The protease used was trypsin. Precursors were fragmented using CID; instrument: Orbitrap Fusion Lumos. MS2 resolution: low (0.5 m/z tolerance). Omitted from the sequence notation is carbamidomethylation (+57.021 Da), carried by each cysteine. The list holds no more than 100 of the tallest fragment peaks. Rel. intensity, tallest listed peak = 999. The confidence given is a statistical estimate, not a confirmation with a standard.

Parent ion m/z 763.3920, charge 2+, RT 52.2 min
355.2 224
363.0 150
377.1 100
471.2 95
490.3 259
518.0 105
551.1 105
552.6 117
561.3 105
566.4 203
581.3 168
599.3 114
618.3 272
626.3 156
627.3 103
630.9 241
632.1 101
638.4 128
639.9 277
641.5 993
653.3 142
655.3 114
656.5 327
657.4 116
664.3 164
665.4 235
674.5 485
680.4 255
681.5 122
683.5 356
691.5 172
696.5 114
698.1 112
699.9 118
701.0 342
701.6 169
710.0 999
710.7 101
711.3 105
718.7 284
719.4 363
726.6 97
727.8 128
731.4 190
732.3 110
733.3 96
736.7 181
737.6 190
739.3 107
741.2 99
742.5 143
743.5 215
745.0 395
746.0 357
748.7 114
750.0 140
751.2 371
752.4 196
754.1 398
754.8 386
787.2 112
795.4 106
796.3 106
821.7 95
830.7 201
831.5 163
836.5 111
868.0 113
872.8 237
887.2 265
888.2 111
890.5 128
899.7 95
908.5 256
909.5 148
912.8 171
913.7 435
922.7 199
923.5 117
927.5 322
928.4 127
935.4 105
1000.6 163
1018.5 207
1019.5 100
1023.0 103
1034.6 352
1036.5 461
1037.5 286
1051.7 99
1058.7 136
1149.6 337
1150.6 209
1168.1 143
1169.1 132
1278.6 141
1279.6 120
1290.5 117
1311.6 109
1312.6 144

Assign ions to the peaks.
377.1 y4
490.3 y5 +I
618.3 y6 +Q
731.4 y7 +L
927.5 y9 +PV
641.5 y12++ +PEK
471.2 b4
599.3 b5 +K
795.4 b7 +PV
908.5 b8 +L
1036.5 b9 +Q
1149.6 b10 +I
1278.6 b11 +E
683.5 b12++ +S
581.3 b5-H2O
890.5 b8-H2O
1018.5 b9-H2O
754.1 precursor-H2O++
732.3 y7 isotope
928.4 y9 isotope
1037.5 b9 isotope
1150.6 b10 isotope
1279.6 b11 isotope

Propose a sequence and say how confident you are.
EDPEKPVLQIESAA
ID confidence: very strong